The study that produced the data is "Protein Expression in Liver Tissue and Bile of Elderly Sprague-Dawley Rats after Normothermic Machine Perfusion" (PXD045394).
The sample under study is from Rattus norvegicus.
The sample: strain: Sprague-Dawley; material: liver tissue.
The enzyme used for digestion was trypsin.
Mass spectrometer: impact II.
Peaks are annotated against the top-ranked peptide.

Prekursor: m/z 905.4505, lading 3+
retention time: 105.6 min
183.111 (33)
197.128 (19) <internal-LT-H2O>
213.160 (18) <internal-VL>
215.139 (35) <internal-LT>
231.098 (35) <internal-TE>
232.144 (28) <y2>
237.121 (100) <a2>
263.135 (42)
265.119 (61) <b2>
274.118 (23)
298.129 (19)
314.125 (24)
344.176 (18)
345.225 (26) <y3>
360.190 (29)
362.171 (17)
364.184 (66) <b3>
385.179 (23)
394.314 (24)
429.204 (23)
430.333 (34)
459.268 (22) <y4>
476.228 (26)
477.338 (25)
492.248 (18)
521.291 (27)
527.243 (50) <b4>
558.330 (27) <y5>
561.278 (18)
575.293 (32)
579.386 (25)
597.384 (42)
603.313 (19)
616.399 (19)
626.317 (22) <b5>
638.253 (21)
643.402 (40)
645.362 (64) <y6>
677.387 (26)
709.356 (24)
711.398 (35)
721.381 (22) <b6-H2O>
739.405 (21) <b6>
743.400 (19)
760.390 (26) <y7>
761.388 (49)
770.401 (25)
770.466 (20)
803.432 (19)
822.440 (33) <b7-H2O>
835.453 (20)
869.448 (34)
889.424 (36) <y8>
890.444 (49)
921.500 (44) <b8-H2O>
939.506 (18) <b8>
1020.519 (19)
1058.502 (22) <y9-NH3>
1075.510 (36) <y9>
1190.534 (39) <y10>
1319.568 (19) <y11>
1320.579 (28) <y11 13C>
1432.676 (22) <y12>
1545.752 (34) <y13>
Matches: {"TYVYVLTVTEILEDWEDSVNIGR": "almost certain, 99%"}
Chemical formula: C123H188N28O41
Precursor mass error: -7.0 ppm
Backbone bonds with an ion: 18 of 22